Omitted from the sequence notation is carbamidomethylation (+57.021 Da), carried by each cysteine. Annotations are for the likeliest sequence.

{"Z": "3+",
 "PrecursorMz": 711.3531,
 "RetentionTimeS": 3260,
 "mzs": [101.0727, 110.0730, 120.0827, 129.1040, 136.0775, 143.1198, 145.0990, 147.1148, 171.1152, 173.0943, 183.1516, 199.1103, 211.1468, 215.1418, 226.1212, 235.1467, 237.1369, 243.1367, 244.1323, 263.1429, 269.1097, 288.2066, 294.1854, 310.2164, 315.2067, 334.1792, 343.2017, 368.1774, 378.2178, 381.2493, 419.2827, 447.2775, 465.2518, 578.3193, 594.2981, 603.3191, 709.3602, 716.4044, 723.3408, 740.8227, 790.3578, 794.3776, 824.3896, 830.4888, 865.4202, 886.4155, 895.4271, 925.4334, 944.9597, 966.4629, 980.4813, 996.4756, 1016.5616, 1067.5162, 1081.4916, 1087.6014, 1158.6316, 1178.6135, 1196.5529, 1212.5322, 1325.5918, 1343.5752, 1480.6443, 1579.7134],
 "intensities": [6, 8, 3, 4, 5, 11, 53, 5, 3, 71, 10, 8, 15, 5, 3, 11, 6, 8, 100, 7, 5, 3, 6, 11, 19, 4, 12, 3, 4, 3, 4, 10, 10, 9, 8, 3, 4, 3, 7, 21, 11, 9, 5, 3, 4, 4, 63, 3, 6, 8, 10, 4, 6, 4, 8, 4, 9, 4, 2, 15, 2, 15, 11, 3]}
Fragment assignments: 110.0730 -> imm H; 120.0827 -> imm F; 129.1040 -> y1-H2O; 143.1198 -> internal AV-CO; 145.0990 -> a2; 147.1148 -> y1; 171.1152 -> internal AV; 173.0943 -> b2; 183.1516 -> internal PI-CO; 211.1468 -> internal PI; 226.1212 -> b3-H2O; 237.1369 -> internal VH; 244.1323 -> b3; 269.1097 -> internal HM; 294.1854 -> y2; 310.2164 -> internal VPI; 315.2067 -> a4; 343.2017 -> b4; 368.1774 -> internal VHM; 447.2775 -> internal PIVH; 465.2518 -> y4; 578.3193 -> internal PIVHM; 594.2981 -> y5; 709.3602 -> internal PIVHMM; 723.3408 -> y6; 740.8227 -> y13 2+; 790.3578 -> y14 2+; 794.3776 -> y7; 865.4202 -> y8; 886.4155 -> y16-H2O 2+; 895.4271 -> y16 2+; 944.9597 -> y17 2+; 966.4629 -> y9; 980.4813 -> y18 2+; 1081.4916 -> y10; 1212.5322 -> y11; 1343.5752 -> y12; 1480.6443 -> y13; 1579.7134 -> y14
Call: TAAVPIVHMMDTAAEEGNFK (secure, 99%)
Monoisotopic mass: 2131.0078 Da
Matched intensity: 83%
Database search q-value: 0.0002
Measured neutral mass: 2131.037 Da
Order not shown by the fragments: T1-A2, P5-I6, G17-N18

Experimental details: Recorded for this sample: material: bacterial cells; medium: meat simulation medium; time: exponential growth phase. Peptides were generated by digestion with trypsin. Tandem mass spectra were obtained on Q Exactive HF-X by means of HCD fragmentation.